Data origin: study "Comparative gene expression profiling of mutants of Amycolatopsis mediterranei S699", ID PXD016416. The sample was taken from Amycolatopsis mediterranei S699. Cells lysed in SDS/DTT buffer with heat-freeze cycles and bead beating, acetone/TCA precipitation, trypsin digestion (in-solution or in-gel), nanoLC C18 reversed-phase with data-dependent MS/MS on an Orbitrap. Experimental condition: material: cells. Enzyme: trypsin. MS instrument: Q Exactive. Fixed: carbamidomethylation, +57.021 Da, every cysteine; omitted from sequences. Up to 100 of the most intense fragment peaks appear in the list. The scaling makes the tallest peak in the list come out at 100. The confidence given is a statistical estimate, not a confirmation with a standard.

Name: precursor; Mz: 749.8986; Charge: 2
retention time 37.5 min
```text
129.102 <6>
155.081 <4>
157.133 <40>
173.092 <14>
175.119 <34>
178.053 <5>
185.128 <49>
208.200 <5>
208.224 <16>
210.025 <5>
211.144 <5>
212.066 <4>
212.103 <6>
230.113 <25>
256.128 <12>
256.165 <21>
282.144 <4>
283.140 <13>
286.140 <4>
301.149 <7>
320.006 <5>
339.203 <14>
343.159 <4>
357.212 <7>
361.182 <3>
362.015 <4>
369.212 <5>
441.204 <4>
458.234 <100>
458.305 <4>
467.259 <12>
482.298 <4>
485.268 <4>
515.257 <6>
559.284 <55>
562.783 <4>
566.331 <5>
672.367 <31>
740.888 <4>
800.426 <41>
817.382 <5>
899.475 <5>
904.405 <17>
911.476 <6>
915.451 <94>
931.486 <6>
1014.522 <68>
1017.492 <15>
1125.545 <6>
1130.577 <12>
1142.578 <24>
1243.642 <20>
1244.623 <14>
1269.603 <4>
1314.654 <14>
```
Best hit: ALATQVDQLTPADR 0.99
Modifications: none
Formula: C63H107N19O23
Error: +2.6 ppm
Intensity explained: 78%
Bonds covered: 11 of 13
Protein match: Cyclopropane-fatty-acyl-phospholipid synthase (RAM_23005, A0A9R0NYM8)
Precursor neutral mass: 1497.783 Da
Residues the ladder does not order: A1-L2, A12-D13
Peak assignments:
175.12  y1
361.18  y3
458.23  y4
559.28  y5
672.37  y6
800.43  y7
915.45  y8
1014.52  y9
1142.58  y10
1314.65  y12
185.13  b2
256.17  b3
357.21  b4
485.27  b5
441.20  y4-NH3
1125.55  y10-NH3
562.78  y10-H2O^2
339.20  b4-H2O
467.26  b5-H2O
566.33  b6-H2O
157.13  a2
740.89  precursor-H2O^2
155.08  internal AT-H2O
173.09  internal AT
212.10  internal TQ-H2O
230.11  internal TQ
283.14  internal ATQ-H2O
301.15  internal ATQ
343.16  internal QVD